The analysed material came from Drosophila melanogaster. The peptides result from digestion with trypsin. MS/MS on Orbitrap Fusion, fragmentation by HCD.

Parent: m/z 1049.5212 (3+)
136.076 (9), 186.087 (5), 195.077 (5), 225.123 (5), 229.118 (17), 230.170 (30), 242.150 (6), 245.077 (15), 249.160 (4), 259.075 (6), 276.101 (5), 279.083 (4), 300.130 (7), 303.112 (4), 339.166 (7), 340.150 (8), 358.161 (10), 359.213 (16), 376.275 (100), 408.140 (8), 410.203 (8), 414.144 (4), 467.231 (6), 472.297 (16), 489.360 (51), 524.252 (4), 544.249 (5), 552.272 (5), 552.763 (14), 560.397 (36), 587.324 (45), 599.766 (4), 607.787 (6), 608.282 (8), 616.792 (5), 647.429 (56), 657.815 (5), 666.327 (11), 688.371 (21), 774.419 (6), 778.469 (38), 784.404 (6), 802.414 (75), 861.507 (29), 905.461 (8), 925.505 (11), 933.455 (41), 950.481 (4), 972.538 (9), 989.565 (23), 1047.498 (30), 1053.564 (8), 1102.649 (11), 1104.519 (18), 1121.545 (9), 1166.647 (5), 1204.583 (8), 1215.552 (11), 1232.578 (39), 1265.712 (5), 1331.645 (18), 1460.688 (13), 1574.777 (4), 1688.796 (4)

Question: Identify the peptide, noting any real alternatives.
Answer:
- (tmt)-EIDTNMNGQVELDEYLQM(ox)MSAIK(tmt) (confidence 98%)

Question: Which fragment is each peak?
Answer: 136.076 is imm Y | 186.087 is internal GQ | 229.118 is internal ID | 230.170 is intact tag | 242.150 is internal LQ | 245.077 is internal DE | 276.101 is internal QM(ox) | 279.083 is internal M(ox)M | 300.130 is internal NGQ | 303.112 is internal MNG | 340.150 is internal ELD-H2O | 358.161 is internal ELD | 359.213 is b1 | 376.275 is y1 | 408.140 is internal DEY | 472.297 is b2 | 489.360 is y2 | 560.397 is y3 | 587.324 is b3 | 647.429 is y4 | 688.371 is b4 | 774.419 is a5 | 778.469 is y5 | 784.404 is b5-H2O | 802.414 is b5 | 861.507 is y6-CH4SO | 905.461 is a6 | 925.505 is y6 | 933.455 is b6 | 989.565 is y7-CH4SO | 1047.498 is b7 | 1053.564 is y7 | 1102.649 is y8-CH4SO | 1104.519 is b8 | 1166.647 is y8 | 1204.583 is a9 | 1215.552 is b9-NH3 | 1232.578 is b9 | 1265.712 is y9-CH4SO | 1331.645 is b10 | 1460.688 is b11 | 1688.796 is b13

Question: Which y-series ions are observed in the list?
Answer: y1, y2, y3, y4, y5, y6, y7 and y8.

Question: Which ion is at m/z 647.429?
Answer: That's y4 at m/z 647.429, in other words the last 4 residues (SAIK), charge 1+.

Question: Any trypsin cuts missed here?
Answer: Zero missed sites.

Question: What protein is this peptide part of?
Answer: Glycerol-3-phosphate dehydrogenase (Gpo1, Q7K569), residues 665 to 687.